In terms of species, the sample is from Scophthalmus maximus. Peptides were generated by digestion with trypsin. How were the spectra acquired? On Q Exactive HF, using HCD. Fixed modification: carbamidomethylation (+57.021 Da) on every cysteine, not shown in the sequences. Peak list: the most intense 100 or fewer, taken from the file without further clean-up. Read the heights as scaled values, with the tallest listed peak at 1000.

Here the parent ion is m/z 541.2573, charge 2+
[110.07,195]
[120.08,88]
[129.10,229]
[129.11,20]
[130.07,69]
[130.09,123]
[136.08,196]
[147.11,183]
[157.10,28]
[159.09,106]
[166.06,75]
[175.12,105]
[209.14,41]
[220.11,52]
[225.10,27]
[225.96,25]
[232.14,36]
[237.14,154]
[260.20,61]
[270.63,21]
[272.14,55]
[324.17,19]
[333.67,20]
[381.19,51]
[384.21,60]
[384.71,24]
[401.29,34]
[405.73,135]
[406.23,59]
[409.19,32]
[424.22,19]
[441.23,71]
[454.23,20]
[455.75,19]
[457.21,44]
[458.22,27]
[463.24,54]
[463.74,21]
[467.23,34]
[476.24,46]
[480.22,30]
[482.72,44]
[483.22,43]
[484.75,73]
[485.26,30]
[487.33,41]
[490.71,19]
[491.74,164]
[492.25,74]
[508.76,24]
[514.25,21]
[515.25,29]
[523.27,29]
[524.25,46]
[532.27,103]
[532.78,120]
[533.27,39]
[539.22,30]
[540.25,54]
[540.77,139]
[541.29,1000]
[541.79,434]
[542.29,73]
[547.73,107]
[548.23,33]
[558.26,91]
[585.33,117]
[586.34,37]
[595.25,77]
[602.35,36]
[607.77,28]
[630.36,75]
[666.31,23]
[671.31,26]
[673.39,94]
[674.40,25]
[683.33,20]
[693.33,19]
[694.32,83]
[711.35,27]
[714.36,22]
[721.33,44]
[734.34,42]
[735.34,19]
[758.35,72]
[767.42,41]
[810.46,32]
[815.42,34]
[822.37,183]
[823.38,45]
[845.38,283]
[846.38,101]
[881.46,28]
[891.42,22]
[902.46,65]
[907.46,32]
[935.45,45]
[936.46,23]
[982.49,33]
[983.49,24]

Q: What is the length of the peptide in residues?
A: The peptide is 9 residues long.

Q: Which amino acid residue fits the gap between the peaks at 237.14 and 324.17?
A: A residue mass of 87.03, that of serine (S), matches the observed gap of 87.03.

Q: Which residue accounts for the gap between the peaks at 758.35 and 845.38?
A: Between the peaks lies a gap of 87.03, matching serine (S), for which the residue mass is 87.03.

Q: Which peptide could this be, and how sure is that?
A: VHSSYFEGR [0.98]

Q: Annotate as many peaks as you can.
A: Imm-H at 110.07, Imm-F at 120.08, Imm-R at 129.11, Imm-Y at 136.08, y1 at 175.12, a2 at 209.14, y2 at 232.14, b2 at 237.14, b3 at 324.17, y8-H2O^2 at 482.72, y8-H2O^2+i at 483.22, y5 at 671.31, b6 at 721.33, y6 at 758.35, y7 at 845.38, y7+i at 846.38
Another precursor seems to contribute: VGDHADVQIK [z=2] - y1 at 147.11, b2 at 157.10, y2 at 260.20, b4 at 409.19, b5 at 480.22, y4 at 487.33, b6 at 595.25, y5 at 602.35, y6 at 673.39, b7 at 694.32, b8 at 822.37, y9 at 982.49